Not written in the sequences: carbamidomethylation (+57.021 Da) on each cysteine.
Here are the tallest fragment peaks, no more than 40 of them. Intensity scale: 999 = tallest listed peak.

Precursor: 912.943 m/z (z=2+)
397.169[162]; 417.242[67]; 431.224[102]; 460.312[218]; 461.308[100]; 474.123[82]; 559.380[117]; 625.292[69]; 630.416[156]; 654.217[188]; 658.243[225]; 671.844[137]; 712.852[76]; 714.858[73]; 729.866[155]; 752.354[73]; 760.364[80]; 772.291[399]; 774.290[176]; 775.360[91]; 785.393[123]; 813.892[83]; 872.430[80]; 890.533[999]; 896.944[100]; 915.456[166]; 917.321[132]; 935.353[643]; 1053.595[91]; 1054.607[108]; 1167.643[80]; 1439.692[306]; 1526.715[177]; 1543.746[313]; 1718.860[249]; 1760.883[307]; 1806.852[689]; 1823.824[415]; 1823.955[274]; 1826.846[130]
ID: (pyro)-QAVDM(ox)NNYPYAVSLLK, very high
Molecular formula: C82H125N19O26S; Theoretical neutral mass: 1823.8764 Da; Intensity explained: 47%; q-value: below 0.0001; Protein match: Tetratricopeptide repeat protein (Amuc_1443, B2UKZ2); Observed mass: 1823.871 Da; Order not fixed by the main ion series: Q1-V3, M5-N6, P9-Y10, S13-K16
Assignments:
  460.31 y4
  559.38 y5
  630.42 y6
  890.53 y8
  1053.60 y9
  1167.64 y10
  714.86 y12^2
  1543.75 y13
  397.17 b4
  658.24 b6
  772.29 b7
  935.35 b8
  1526.72 y13-NH3
  431.22 internal-PYAV
  1054.61 y9 isotope

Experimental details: Sample organism: Akkermansia muciniphila ATCC BAA-835. Sample conditions: strain: ATCC BAA-835; treatment: monoculture; medium: BHI base medium; material: cell pellet; time: 24 h. Protein digestion was performed with trypsin. Data acquired on timsTOF Pro.